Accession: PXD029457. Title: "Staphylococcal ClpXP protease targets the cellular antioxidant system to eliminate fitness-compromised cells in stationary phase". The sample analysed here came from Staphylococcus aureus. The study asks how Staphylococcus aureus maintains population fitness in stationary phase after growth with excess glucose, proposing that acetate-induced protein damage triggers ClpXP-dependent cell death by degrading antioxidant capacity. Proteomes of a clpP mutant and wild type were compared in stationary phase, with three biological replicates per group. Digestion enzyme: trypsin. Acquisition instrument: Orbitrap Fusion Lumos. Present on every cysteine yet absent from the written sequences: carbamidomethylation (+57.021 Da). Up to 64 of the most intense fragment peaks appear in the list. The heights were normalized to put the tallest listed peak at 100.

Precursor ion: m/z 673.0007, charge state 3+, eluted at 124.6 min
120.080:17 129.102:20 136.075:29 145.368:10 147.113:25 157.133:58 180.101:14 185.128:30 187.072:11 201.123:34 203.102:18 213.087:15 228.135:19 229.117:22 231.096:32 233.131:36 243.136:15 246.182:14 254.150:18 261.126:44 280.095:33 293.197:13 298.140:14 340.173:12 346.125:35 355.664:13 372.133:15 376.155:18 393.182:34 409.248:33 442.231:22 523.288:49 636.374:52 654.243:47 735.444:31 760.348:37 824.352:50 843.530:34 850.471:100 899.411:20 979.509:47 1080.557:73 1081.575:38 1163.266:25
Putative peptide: M(ox)LYDDLGITEDVLNYVK
P(correct): 0.99
Calculated mass: 2015.9762 Da | Explained intensity: 67% | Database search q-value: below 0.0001 | Observed mass: 2015.980 Da
Peaks accounted for:
129.102	y1-H2O
136.075	Imm-Y
147.113	y1
201.123	internal-DL-CO
203.102	internal-TE-CO
213.087	internal-TE-H2O
228.135	internal-LN
229.117	internal-DL
231.096	internal-TE
233.131	a2
246.182	y2
261.126	b2
346.125	internal-TED
409.248	y3
442.231	internal-DVLN
523.288	y4
636.374	y5
654.243	b5
735.444	y6
760.348	b7-CH4SO
824.352	b7
850.471	y7
979.509	y8
1080.557	y9